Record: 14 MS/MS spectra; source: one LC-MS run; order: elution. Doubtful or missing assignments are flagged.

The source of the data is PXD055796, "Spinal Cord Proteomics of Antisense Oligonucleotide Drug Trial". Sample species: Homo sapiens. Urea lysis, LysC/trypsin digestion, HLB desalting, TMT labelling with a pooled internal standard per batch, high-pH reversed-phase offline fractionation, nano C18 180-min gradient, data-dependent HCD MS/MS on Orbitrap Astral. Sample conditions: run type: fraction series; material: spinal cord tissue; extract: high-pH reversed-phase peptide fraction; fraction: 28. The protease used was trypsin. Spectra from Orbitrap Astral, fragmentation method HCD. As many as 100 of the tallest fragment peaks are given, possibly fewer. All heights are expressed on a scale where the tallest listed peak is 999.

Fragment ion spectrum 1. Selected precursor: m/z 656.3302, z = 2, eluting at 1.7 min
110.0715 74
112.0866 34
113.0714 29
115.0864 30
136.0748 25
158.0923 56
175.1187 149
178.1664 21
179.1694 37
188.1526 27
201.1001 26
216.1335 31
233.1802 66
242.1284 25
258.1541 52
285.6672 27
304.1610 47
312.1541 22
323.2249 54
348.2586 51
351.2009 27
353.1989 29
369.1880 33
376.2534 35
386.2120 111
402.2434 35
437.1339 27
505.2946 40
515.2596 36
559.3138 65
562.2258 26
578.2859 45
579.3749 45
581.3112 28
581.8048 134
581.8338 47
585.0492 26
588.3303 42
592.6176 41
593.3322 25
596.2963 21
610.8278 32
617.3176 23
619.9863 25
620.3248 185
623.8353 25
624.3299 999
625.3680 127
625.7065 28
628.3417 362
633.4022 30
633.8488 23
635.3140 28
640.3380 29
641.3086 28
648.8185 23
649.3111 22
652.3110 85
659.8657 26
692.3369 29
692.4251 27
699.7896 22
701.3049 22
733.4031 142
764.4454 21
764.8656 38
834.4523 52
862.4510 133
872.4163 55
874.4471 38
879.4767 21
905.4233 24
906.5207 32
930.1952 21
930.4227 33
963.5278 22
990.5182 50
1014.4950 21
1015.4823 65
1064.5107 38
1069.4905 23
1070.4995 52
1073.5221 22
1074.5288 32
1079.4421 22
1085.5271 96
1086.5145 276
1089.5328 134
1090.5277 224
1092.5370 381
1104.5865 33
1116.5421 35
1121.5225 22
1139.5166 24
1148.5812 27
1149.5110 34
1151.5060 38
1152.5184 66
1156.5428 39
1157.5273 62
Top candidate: (tmtpro)-AEDIEQM(ox)R 0.90
Fragment matches: 624.3299 [p-CH4SO++], 628.3417 [y5-CH4SO], 620.3248 [b3], 175.1187 [y1], 733.4031 [b4], 862.4510 [b5], 158.0923 [y1-NH3], 872.4163 [y7-CH4SO], 834.4523 [a5], 258.1541 [y2-CH4SO], 348.2586 [a1], 990.5182 [b6], 505.2946 [b2], 515.2596 [y4-CH4SO], 376.2534 [b1], 112.0866 [R-NH3 immonium], 692.3369 [y5], 562.2258 [y4-NH3]

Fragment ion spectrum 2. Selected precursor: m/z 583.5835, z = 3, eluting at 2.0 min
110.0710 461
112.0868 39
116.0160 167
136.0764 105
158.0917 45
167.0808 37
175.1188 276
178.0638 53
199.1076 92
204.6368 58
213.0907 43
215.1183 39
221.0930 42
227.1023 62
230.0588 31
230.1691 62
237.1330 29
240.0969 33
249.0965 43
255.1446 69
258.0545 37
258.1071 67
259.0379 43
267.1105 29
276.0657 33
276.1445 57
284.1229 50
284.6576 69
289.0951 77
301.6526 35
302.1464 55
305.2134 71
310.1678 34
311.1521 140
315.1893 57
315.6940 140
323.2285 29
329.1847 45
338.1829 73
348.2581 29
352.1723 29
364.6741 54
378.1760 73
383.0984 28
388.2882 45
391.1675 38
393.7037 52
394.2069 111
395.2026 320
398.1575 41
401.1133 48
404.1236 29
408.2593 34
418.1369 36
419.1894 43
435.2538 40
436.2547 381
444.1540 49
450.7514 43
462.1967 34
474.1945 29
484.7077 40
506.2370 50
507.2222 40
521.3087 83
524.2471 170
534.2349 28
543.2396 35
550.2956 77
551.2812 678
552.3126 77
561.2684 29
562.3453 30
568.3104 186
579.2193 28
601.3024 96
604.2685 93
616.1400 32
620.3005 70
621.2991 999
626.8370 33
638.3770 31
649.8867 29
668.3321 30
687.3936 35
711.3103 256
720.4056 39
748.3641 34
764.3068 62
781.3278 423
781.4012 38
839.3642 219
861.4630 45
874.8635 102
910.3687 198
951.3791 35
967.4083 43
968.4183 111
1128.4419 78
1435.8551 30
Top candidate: (tmtpro)-MDC(cam)QEC(cam)PEGYR 0.99
Fragment matches: 621.2991 [y5], 551.2812 [b2], 781.3278 [y6], 436.2547 [b1], 395.2026 [y3], 175.1188 [y1], 711.3103 [b3], 839.3642 [b4], 910.3687 [y7], 524.2471 [y4], 311.1521 [y5++], 968.4183 [b5], 136.0764 [Y immonium], 604.2685 [y5-NH3], 199.1076 [int(PE-CO)], 1128.4419 [b6], 289.0951 [int(C(cam)Q)], 338.1829 [y2], 378.1760 [y3-NH3], 305.2134 [cleaved tag], 258.1071 [int(QE)], 227.1023 [int(PE)], 764.3068 [y6-NH3], 302.1464 [y5-H2O++], 284.1229 [int(PEG)], 506.2370 [y4-H2O], 444.1540 [int(C(cam)PEG)], 158.0917 [y1-NH3], 221.0930 [int(GY)], 507.2222 [y4-NH3], 112.0868 [R-NH3 immonium], 391.1675 [y6++], 418.1369 [int(C(cam)QE)], 951.3791 [b5-NH3], 408.2593 [a1], 240.0969 [int(QE-H2O)], 276.0657 [int(DC(cam))], 404.1236 [int(DC(cam)Q)]

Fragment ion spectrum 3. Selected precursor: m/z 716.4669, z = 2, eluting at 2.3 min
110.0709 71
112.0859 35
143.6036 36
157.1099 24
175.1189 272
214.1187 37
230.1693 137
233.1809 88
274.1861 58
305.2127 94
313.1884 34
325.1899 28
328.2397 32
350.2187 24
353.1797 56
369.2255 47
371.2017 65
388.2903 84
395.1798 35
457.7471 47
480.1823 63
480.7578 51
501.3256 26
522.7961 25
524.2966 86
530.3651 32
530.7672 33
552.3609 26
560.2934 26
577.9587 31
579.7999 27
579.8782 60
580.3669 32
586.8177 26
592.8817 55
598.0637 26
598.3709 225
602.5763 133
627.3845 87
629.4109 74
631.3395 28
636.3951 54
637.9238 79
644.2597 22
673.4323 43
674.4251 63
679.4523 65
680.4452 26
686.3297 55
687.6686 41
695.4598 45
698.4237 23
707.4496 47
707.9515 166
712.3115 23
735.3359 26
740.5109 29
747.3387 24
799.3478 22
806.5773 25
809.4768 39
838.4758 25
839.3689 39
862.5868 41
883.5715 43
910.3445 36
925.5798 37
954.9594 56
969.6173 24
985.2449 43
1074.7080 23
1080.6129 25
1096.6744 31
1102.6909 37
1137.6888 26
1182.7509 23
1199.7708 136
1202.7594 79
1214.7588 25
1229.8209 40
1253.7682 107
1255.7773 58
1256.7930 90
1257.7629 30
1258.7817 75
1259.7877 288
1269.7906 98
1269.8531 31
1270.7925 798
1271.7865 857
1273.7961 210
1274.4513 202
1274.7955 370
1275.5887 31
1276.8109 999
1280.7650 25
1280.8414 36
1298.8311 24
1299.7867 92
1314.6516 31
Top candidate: (tmtpro)-PK(tmtpro)PINVR 0.80
Fragment matches: 175.1189 [y1], 598.3709 [y5], 707.9515 [p-NH3++], 305.2127 [cleaved tag], 629.4109 [b6++], 371.2017 [y3-NH3], 579.8782 [b5++], 274.1861 [y2], 112.0859 [R-NH3 immonium], 806.5773 [a2], 157.1099 [y1-H2O]

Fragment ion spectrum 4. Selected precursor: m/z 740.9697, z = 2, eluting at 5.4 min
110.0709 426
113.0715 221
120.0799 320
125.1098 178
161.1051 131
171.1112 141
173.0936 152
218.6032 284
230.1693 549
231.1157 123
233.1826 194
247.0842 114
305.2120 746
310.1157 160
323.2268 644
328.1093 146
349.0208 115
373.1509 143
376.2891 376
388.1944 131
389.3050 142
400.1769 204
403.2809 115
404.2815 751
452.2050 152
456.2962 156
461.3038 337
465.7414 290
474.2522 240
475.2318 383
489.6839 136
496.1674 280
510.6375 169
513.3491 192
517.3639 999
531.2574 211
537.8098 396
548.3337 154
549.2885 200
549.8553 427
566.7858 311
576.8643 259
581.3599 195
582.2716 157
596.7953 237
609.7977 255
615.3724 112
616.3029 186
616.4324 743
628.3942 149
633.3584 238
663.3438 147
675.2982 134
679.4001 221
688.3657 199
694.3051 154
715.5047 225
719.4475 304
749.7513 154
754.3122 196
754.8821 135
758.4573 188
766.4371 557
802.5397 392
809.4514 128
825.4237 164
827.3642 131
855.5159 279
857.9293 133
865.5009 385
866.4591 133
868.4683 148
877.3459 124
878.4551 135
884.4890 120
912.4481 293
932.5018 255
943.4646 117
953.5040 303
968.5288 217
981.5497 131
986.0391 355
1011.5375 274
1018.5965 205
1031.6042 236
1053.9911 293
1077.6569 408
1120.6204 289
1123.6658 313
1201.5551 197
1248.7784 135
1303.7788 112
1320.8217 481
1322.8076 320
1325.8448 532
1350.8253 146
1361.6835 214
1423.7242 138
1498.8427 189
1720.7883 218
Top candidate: (tmtpro)-VLVVSNNK(tmtpro) 0.98
Fragment matches: 517.3639 [b2], 404.2815 [b1], 305.2120 [cleaved tag], 616.4324 [b3], 766.4371 [y4], 1077.6569 [y7], 802.5397 [b5], 865.5009 [y5], 376.2891 [a1], 715.5047 [b4], 679.4001 [y3], 548.3337 [y2-NH3]

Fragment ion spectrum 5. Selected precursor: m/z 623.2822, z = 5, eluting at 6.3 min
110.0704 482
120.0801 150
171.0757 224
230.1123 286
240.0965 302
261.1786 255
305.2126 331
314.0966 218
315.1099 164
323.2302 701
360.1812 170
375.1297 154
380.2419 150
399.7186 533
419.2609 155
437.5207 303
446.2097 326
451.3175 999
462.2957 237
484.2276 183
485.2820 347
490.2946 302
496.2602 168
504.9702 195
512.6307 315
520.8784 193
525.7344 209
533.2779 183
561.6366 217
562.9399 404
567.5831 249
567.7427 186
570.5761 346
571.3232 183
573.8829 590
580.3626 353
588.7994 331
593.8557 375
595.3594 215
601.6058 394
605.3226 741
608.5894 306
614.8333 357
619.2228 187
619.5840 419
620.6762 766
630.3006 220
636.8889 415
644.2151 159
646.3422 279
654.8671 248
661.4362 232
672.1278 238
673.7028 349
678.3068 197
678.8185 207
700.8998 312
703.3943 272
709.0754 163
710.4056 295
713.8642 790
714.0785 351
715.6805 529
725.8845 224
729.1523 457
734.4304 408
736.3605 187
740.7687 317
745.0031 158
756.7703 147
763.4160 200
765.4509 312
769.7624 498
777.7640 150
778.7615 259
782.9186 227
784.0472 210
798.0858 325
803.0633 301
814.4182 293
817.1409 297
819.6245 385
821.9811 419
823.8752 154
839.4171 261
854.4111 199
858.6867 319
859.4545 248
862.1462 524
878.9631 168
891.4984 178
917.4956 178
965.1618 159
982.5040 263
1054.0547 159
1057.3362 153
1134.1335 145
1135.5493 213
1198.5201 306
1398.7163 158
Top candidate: (tmtpro)-NADMSEDMQQDAVDC(cam)ATQAM(ox)EK(tmtpro) 0.80; else (tmtpro)-NADMSEDM(ox)QQDAVDC(cam)ATQAMEK(tmtpro) 0.05
Fragment matches (first sequence): 451.3175 [y1], 605.3226 [b3], 399.7186 [y4++], 580.3626 [y2], 305.2126 [cleaved tag], 1198.5201 [b8], 490.2946 [b2], 462.2957 [a2], 678.8185 [y9-NH3++], 678.3068 [y9-H2O++], 736.3605 [b4], 419.2609 [b1]

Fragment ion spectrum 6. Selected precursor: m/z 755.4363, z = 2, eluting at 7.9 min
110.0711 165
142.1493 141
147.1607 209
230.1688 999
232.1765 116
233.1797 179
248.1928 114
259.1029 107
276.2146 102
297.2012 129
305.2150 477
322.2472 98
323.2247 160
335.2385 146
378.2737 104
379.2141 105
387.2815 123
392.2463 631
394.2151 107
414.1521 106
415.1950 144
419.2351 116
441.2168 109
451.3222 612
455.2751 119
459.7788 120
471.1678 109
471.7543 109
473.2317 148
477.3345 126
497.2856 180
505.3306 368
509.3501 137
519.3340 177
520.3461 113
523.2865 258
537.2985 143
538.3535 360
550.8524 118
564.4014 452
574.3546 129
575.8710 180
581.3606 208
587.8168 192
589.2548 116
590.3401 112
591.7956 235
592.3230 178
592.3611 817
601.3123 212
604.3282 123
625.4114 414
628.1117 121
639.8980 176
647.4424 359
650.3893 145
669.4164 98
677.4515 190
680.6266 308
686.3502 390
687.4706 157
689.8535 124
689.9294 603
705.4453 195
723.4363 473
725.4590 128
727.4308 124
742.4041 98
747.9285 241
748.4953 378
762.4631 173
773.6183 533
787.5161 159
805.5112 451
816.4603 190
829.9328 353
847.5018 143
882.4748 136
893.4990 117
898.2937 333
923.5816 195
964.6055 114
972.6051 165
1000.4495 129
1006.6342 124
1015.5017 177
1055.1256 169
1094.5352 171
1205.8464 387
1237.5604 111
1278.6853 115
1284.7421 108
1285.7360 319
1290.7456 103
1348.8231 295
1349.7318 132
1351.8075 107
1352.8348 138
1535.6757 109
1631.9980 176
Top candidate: (tmtpro)-SMYLM(ox)IK(tmtpro) 0.90
Fragment matches: 392.2463 [b1], 451.3222 [y1], 305.2150 [cleaved tag], 723.4363 [p-CH4SO++], 564.4014 [y2], 686.3502 [b3], 647.4424 [y3-CH4SO], 523.2865 [b2], 882.4748 [b5-CH4SO]

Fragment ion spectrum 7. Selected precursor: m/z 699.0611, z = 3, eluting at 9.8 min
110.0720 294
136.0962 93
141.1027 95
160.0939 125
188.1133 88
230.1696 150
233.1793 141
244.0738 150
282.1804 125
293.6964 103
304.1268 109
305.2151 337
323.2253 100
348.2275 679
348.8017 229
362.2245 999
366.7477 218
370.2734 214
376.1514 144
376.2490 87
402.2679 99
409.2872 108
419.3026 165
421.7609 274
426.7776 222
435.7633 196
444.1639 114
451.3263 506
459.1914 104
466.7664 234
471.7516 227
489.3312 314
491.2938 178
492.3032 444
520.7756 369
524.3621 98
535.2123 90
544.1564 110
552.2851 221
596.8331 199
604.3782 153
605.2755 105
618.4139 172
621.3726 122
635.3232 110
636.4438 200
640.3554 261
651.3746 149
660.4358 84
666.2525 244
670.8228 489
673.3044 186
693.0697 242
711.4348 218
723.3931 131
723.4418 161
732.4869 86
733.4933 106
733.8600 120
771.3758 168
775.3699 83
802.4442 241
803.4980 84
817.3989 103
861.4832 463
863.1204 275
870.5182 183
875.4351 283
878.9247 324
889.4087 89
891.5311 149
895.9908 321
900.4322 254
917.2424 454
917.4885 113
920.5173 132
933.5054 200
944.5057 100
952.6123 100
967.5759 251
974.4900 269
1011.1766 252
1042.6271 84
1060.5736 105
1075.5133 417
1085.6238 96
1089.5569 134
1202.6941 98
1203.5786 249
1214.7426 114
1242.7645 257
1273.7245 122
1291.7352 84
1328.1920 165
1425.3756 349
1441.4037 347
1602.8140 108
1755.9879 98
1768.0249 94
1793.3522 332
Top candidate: (tmtpro)-ALPHFILVEC(cam)C(cam)K(tmtpro) 0.99
Fragment matches: 362.2245 [b4++], 451.3263 [y1], 492.3032 [b6++], 305.2151 [cleaved tag], 489.3312 [b2], 110.0720 [H immonium], 900.4322 [y4], 693.0697 [p-H2O+++], 435.7633 [b5++], 870.5182 [b5], 771.3758 [y3], 723.4418 [b4], 376.2490 [b1]

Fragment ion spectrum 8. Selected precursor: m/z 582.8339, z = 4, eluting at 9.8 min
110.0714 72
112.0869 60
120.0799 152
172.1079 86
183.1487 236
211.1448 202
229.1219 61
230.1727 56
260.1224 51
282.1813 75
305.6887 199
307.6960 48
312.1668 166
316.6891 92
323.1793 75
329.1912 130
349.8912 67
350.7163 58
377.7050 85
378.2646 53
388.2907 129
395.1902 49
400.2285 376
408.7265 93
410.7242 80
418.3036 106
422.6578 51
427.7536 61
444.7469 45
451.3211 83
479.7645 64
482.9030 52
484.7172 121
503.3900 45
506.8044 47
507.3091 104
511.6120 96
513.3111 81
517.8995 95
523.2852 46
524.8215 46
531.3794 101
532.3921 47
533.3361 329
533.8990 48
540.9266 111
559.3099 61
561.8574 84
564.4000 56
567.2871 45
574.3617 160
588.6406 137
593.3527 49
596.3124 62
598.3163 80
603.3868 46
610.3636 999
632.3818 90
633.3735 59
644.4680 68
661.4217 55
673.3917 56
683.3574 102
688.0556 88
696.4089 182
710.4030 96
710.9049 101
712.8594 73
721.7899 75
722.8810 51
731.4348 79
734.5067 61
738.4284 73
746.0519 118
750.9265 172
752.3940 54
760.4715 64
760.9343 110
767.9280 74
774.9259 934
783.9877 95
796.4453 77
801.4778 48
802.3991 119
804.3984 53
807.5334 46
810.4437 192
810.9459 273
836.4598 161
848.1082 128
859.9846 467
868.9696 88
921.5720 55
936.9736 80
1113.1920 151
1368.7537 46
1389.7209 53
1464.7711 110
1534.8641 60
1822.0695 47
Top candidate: (tmtpro)-ILIYNRPNMEAVPLAPGR 0.99
Fragment matches: 610.3636 [y6], 774.9259 [b10++], 859.9846 [b12++], 400.2285 [y4], 810.9459 [b11++ M+1], 305.6887 [y6++], 810.4437 [b11++], 312.1668 [y3-NH3], 329.1912 [y3], 418.3036 [b1], 531.3794 [b2], 710.9049 [b9++ M+1], 710.4030 [b9++], 513.3111 [y5], 282.1813 [int(PLA)], 644.4680 [b3], 112.0869 [R-NH3 immonium], 921.5720 [b5], 752.3940 [y14-H2O++], 1389.7209 [y13-H2O], 807.5334 [b4], 503.3900 [a2]

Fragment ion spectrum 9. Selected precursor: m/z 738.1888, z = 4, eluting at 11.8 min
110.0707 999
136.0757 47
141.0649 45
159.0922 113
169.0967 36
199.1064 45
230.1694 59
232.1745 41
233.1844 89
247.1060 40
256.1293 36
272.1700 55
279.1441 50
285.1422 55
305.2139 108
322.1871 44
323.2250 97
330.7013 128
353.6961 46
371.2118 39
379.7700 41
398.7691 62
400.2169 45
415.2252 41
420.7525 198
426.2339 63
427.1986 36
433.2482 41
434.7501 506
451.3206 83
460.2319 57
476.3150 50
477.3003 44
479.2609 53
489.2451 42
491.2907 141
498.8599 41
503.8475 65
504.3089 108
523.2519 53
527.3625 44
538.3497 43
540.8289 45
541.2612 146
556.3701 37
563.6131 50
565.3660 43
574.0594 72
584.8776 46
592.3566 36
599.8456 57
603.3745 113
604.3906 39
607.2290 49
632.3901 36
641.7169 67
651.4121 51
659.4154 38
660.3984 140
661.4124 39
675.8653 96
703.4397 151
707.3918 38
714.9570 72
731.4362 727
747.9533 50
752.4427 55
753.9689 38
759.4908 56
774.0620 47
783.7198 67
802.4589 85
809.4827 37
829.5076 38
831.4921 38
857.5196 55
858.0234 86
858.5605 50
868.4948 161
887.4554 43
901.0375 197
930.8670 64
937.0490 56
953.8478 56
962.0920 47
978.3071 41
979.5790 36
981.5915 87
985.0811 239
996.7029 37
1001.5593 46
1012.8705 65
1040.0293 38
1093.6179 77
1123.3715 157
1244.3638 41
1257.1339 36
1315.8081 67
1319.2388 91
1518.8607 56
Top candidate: (tmtpro)-AGAVGAHLPASGLDIFGDLK(tmtpro)K(tmtpro) 0.99
Fragment matches: 110.0707 [H immonium], 731.4362 [b6], 434.7501 [b7++], 985.0811 [y13++], 901.0375 [y11++], 868.4948 [b7], 703.4397 [a6], 541.2612 [int(PASGLD)], 491.2907 [b8++], 660.3984 [b5], 603.3745 [b4], 504.3089 [b3], 305.2139 [cleaved tag], 981.5915 [b8], 858.0234 [y10++ M+1], 451.3206 [y1], 714.9570 [y7++], 1315.8081 [y6], 426.2339 [int(PASGL)], 857.5196 [y10++], 476.3150 [a3], 584.8776 [y5++], 322.1871 [int(AHL)], 498.8599 [y3++], 996.7029 [y3], 556.3701 [y4++], 256.1293 [int(PAS)], 169.0967 [int(PA)]

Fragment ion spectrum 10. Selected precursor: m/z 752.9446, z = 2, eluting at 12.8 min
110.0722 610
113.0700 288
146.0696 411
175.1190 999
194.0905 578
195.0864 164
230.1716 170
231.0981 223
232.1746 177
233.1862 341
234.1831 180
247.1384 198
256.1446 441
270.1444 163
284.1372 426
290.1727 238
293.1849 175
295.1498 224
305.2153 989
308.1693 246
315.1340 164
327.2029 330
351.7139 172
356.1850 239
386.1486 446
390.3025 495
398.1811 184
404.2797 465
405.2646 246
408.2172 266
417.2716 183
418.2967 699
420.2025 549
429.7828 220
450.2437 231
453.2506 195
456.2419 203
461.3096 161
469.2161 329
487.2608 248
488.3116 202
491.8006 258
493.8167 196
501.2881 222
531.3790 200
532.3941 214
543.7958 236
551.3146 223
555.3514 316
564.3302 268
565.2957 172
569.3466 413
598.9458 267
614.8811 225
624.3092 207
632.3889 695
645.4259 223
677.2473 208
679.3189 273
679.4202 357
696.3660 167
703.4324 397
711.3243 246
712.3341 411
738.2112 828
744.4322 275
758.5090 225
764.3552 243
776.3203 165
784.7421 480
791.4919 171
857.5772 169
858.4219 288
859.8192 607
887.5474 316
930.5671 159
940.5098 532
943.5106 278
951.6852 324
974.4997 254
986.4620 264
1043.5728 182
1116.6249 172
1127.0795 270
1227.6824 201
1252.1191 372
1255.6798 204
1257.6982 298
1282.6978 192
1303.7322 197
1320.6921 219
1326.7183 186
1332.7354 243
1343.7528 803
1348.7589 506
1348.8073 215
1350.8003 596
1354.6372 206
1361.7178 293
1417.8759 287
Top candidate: (tmtpro)-IINIVEVMNR 0.90
Fragment matches: 175.1190 [y1], 305.2153 [cleaved tag], 418.2967 [b1], 420.2025 [y3], 390.3025 [a1], 744.4322 [p-NH3++], 974.4997 [y8], 758.5090 [b4], 645.4259 [b3], 531.3790 [b2], 857.5772 [b5]

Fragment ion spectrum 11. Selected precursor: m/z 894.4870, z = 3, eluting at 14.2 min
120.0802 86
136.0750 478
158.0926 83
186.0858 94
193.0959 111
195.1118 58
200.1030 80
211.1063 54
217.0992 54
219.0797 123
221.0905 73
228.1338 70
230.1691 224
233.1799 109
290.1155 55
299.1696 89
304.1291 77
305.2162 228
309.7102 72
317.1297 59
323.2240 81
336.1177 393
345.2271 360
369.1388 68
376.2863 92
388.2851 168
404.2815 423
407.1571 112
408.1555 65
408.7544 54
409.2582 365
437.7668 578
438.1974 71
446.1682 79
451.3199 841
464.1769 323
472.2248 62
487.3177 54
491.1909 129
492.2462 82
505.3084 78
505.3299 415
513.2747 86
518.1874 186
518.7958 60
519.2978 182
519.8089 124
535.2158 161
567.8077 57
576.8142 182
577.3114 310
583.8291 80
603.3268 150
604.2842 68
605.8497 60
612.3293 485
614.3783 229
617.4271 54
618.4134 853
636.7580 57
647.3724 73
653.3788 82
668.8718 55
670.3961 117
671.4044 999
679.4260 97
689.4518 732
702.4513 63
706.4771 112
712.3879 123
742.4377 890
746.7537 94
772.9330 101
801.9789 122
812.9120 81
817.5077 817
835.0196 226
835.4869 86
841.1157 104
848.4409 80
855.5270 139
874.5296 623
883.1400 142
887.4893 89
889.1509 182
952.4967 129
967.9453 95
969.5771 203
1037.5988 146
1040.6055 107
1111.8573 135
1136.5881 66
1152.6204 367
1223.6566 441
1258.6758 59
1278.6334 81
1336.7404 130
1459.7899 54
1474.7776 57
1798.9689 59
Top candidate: (tmtpro)-VTIAQGYDALSSMANIAGYK(tmtpro) 0.99
Fragment matches: 671.4044 [y3], 742.4377 [y4], 618.4134 [b3], 451.3199 [y1], 817.5077 [b5], 689.4518 [b4], 874.5296 [b6], 136.0750 [Y immonium], 1223.6566 [b9], 404.2815 [b1], 505.3299 [b2], 336.1177 [int(GYD)], 1152.6204 [b8], 464.1769 [int(QGYD)], 614.3783 [y2], 305.2162 [cleaved tag], 1037.5988 [b7], 855.5270 [y5], 1336.7404 [b10], 219.0797 [int(SM)], 407.1571 [int(GYDA)], 193.0959 [int(GY-CO)], 1040.6055 [y7], 186.0858 [int(QG)], 376.2863 [a1], 299.1696 [int(ANI)], 158.0926 [int(QG-CO)], 200.1030 [int(AQ)], 221.0905 [int(GY)], 228.1338 [int(NI)], 1258.6758 [y9], 317.1297 [int(MAN)], 290.1155 [int(SMA)], 487.3177 [b2-H2O]

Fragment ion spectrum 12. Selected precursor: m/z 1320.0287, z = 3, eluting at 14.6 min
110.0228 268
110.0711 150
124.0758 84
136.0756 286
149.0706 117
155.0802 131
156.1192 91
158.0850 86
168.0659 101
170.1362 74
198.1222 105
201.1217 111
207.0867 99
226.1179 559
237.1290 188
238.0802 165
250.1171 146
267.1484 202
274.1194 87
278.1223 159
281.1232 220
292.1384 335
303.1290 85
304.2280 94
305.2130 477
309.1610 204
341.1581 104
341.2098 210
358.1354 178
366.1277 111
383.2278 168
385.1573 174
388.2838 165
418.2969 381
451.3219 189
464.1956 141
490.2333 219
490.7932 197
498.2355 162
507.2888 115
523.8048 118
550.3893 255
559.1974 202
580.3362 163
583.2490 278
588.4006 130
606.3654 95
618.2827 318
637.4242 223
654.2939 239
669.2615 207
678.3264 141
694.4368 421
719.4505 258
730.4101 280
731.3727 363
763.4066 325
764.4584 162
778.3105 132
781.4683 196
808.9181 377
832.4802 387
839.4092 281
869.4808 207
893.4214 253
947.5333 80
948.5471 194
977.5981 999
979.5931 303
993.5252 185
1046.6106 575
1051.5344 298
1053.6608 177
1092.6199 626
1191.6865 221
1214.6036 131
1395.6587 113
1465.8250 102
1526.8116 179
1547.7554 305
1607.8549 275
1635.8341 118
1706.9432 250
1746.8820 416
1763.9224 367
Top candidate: (tmtpro)-IMGLNNVTSQSWQPQTYQIC(cam)LVDPVSGSVK(tmtpro) 0.99
Fragment matches: 977.5981 [y7], 1092.6199 [y8], 1046.6106 [b7], 305.2130 [cleaved tag], 694.4368 [y4], 1746.8820 [b13-NH3], 418.2969 [b1], 1763.9224 [b13], 731.3727 [int(PQTYQI)], 136.0756 [Y immonium], 1607.8549 [a12], 719.4505 [b4], 550.3893 [y2], 637.4242 [y3], 1191.6865 [y9], 490.2333 [int(PQTY)], 781.4683 [y5], 451.3219 [y1], 764.4584 [y5-NH3], 1635.8341 [b12], 606.3654 [b3], 303.1290 [int(SQS)], 947.5333 [b6]

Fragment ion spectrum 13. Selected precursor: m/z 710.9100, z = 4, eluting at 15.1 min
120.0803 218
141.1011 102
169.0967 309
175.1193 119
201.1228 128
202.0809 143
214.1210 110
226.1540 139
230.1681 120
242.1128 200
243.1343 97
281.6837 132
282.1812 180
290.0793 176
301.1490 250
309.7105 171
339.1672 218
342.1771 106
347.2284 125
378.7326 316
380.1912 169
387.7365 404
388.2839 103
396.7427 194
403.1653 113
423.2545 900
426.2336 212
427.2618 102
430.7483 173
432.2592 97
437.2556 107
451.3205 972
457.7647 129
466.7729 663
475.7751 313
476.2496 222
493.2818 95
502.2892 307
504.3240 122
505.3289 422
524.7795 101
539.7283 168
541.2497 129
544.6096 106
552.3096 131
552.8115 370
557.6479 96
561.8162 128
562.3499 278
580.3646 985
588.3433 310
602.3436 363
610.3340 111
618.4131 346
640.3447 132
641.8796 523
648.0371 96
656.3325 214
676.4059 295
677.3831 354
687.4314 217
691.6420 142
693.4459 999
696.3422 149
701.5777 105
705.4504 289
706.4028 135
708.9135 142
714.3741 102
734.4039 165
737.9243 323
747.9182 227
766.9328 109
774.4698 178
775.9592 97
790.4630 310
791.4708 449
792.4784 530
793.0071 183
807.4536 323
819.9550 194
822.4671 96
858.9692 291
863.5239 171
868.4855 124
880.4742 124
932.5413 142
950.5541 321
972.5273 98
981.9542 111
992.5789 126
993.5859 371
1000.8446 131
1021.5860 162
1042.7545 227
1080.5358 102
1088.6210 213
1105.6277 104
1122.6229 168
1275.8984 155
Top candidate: (tmtpro)-SILSSASATVATVGQGISNVIEK(tmtpro) 0.99
Fragment matches: 693.4459 [y3], 580.3646 [y2], 451.3205 [y1], 792.4784 [b5], 505.3289 [b2], 993.5859 [y6], 618.4131 [b3], 950.5541 [b7], 705.4504 [b4], 562.3499 [y2-H2O], 301.1490 [int(SNV)], 687.4314 [b4-H2O], 774.4698 [b5-H2O], 863.5239 [b6], 1122.6229 [b9], 1021.5860 [b8], 932.5413 [b7-H2O], 706.4028 [p-H2O++++], 281.6837 [y2-H2O++], 347.2284 [y3++], 342.1771 [int(VGQG)]

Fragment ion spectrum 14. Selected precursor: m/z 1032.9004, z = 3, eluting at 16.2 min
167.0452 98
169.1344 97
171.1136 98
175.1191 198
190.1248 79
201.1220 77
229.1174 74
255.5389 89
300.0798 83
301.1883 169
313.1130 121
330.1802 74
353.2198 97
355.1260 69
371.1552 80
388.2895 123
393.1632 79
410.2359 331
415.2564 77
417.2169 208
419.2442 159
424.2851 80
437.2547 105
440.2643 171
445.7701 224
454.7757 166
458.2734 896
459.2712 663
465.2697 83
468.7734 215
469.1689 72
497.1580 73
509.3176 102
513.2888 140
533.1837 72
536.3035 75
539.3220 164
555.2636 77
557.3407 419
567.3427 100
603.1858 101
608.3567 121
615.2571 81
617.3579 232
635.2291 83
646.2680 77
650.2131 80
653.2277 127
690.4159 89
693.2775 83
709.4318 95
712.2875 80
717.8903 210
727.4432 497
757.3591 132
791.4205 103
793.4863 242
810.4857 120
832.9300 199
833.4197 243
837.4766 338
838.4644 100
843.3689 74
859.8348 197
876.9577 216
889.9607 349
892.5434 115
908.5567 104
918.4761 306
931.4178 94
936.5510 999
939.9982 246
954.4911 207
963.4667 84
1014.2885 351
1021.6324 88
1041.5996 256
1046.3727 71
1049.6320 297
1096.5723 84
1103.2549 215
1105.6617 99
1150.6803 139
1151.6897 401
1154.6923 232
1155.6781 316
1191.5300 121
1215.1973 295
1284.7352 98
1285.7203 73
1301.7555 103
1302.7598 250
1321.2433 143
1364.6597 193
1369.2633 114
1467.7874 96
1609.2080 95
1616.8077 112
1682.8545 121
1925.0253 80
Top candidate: (tmtpro)-FGLNTVLTTDNSDLFINSIGIVPSVR 0.90
Fragment matches: 936.5510 [b6], 458.2734 [y4], 727.4432 [y7], 557.3407 [y5], 837.4766 [b5], 1049.6320 [b7], 1041.5996 [y10], 1154.6923 [y11], 175.1191 [y1], 440.2643 [y4-H2O], 539.3220 [y5-H2O], 1150.6803 [b8], 1682.8545 [b13], 908.5567 [a6], 1301.7555 [y12], 1284.7352 [y12-NH3], 709.4318 [y7-H2O], 1021.6324 [a7], 424.2851 [a1], 415.2564 [int(TVLT)]